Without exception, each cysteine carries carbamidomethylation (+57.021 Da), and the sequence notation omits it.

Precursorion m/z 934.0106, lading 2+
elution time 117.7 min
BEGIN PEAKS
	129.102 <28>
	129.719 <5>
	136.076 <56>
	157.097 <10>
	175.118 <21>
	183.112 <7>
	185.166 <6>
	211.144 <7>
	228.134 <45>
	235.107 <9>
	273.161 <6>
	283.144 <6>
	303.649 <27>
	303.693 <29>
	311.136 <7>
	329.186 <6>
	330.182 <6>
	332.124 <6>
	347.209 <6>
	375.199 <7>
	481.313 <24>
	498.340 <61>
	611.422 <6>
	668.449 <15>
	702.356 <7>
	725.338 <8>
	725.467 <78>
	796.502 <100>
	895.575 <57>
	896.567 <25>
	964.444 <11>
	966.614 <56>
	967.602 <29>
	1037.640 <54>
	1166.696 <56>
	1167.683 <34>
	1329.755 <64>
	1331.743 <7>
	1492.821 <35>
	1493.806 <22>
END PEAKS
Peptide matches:
1. GVAFYYEAAVAGGIPILR (99%)
Mods: none | Explained intensity: 76% | Bonds covered: 14 of 17 | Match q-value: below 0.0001 | Protein's organism: Streptococcus mutans
Fragment ions: y1 at 175.118, y4 at 498.340, y5 at 611.422, y6 at 668.449, y7 at 725.467, y8 at 796.502, y9 at 895.575, y10 at 966.614, y11 at 1037.640, y12 at 1166.696, y13 at 1329.755, y14 at 1492.821, b2 at 157.097, b3 at 228.134, b4 at 375.199, y4-NH3 at 481.313, a2 at 129.102, a4 at 347.209, int IP at 211.144, int FY-CO at 283.144, int FY at 311.136, Imm-Y at 136.076

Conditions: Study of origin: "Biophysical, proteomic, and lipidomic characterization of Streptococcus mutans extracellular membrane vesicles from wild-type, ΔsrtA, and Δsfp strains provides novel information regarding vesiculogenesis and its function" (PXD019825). The analysed material came from Streptococcus mutans serotype C. Proteins were cut into peptides with trypsin. The measurements were made on Q Exactive HF.